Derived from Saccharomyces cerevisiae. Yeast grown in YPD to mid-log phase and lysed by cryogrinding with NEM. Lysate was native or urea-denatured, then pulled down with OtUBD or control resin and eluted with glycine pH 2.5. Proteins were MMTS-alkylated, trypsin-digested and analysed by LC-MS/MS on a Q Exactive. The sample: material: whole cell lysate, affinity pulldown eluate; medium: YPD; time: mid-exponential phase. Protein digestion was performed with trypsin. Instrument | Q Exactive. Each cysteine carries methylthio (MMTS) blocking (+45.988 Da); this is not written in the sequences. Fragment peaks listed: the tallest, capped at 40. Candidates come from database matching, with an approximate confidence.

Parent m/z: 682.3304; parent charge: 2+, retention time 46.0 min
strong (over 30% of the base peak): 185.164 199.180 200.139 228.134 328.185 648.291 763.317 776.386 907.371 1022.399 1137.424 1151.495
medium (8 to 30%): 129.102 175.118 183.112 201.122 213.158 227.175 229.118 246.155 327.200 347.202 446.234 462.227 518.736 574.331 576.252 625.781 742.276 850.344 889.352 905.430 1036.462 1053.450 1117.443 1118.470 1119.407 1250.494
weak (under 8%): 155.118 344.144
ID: LVDMESDKAEAR (0.99)
Modified residues: none; Elemental formula: C55H94N16O22S; Theoretical neutral mass: 1362.6449 Da; Intensity explained: 36%; Bonds covered: 9 of 11; Protein's organism: Saccharomyces cerevisiae; Residues the ladder does not order: S6-D7, A9-E10
Ions assigned: [(175.118, "y1"), (185.164, "a2"), (213.158, "b2"), (246.155, "y2"), (328.185, "b3"), (446.234, "y4"), (518.736, "y9^2"), (574.331, "y5"), (576.252, "y10^2"), (625.781, "y11^2"), (776.386, "y7"), (905.430, "y8"), (1036.462, "y9"), (1151.495, "y10")]